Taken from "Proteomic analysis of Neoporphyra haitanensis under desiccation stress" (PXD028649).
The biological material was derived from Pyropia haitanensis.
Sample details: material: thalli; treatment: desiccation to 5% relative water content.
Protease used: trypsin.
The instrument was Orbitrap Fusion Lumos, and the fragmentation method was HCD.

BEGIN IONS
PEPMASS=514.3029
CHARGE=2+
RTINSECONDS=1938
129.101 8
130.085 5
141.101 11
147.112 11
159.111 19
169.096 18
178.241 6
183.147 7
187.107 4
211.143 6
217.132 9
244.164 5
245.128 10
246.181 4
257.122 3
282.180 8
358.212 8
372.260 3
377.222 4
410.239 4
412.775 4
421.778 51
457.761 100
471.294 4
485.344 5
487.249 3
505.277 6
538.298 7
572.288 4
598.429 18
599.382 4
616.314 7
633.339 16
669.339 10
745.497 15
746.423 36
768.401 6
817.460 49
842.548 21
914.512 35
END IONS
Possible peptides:
- IPAIQQMVK | 99%
Modified residues: none | Calculated monoisotopic mass: 1026.5896 Da | Precursor mass error: +1.6 ppm | Backbone bonds with an ion: 8 of 8 | Observed mass: 1026.591 Da
Ion assignments:
* 147.11 = y1
* 246.18 = y2
* 377.22 = y3
* 505.28 = y4
* 633.34 = y5
* 746.42 = y6
* 817.46 = y7
* 914.51 = y8
* 457.76 = y8^2
* 211.14 = b2
* 282.18 = b3
* 129.10 = y1-H2O
* 130.09 = y1-NH3
* 616.31 = y5-NH3
* 183.15 = a2
* 141.10 = int(PA-CO)
* 169.10 = int(PA)
* 257.12 = int(QQ)
* 410.24 = int(PAIQ)
* 538.30 = int(PAIQQ)
* 669.34 = int(PAIQQM)